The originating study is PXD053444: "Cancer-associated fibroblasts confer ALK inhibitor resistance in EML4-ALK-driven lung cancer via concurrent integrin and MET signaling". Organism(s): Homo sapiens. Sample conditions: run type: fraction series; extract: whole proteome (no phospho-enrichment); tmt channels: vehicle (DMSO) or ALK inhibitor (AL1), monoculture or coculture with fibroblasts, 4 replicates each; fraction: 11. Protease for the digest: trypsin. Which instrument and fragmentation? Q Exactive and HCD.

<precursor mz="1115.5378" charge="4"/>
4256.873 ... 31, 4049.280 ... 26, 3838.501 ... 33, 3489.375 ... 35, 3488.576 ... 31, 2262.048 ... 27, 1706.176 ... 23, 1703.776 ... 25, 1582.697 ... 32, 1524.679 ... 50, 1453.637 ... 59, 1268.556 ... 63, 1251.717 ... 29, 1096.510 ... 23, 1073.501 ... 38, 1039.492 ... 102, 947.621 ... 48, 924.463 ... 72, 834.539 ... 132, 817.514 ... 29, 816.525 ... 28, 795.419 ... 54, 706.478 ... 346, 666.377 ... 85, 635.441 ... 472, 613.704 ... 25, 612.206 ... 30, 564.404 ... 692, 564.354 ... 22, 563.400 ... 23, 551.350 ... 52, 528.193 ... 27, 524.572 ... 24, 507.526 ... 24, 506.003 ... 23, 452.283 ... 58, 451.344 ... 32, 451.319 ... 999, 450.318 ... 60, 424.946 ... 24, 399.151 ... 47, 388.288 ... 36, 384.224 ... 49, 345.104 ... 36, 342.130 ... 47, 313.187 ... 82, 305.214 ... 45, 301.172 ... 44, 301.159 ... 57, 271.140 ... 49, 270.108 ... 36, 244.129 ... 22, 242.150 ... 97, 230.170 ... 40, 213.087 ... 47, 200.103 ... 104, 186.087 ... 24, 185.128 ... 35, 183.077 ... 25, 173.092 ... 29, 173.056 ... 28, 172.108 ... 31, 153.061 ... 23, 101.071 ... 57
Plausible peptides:
- [TMTpro]-FVDEEDGGDGQAGPDEGEVDSC[Carbamidomethyl]LRQGNMTAALQAALK[TMTpro] - probable
Molecular formula: C173[13C]14H298N48[15N]4O69S2
Monoisotopic mass: 4458.1201 Da
Mass error: +0.5 ppm
Bond coverage: 16 of 36
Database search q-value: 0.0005
From protein: Actin-related protein 2/3 complex subunit 5 (ARPC5, O15511)
Taxon: Homo sapiens
Measured neutral mass: 4458.122 Da
Residues whose order the peaks leave open: G8-D9, G10-Q11, G13-A31
Identified fragments:
y1	451.319
y2	564.404
y3	635.441
y4	706.478
y5	834.539
y6	947.621
b1	452.283
b2	551.350
b3	666.377
b4	795.419
b5	924.463
b6	1039.492
b7	1096.510
b9	1268.556
b11	1453.637
b12	1524.679
y5-NH3	817.514
int. QA-CO	172.108
int. DG	173.056
int. TA	173.092
int. AL	185.128
int. GQ	186.087
int. QA	200.103
int. PD	213.087
int. LQ	242.150
int. TAA	244.129
int. GPD	270.108
int. QAA	271.140
int. ALQ	313.187
int. PDE	342.130
int. DGGD	345.104
int. AALQ	384.224
int. GPDE	399.151
int. PDEGE	528.193
imm(Q)	101.071
intact tag	305.214